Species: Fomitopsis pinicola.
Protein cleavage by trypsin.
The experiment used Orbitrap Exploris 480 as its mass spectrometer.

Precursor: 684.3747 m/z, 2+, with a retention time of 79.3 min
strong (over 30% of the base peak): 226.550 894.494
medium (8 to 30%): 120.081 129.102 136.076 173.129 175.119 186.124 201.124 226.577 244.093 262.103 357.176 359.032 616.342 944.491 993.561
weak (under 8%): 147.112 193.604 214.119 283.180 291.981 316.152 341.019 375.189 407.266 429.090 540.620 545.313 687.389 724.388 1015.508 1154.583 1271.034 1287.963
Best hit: SSSLVGLSTEFLK - confident
Modifications: none | Elemental formula: C61H102N14O21 | Monoisotopic mass: 1366.7344 Da | Mass error: +0.3 ppm | Explained intensity: 31% | Backbone bonds with an ion: 6 of 12 | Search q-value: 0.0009 | Protein: ClpP/crotonase (FOMPIDRAFT_1131961, S8DX46) | Residues: 5-17 | Precursor neutral mass: 1366.735 Da
Peak identities: imm. F at 120.081, y1-H2O+ at 129.102, y1+ at 147.112, b3-H2O+ at 244.093, b3+ at 262.103, b4-H2O+ at 357.176, b4+ at 375.189, y3+ at 407.266, y10-NH3++ at 545.313, y6+ at 724.388, y8+ at 894.494, y9+ at 993.561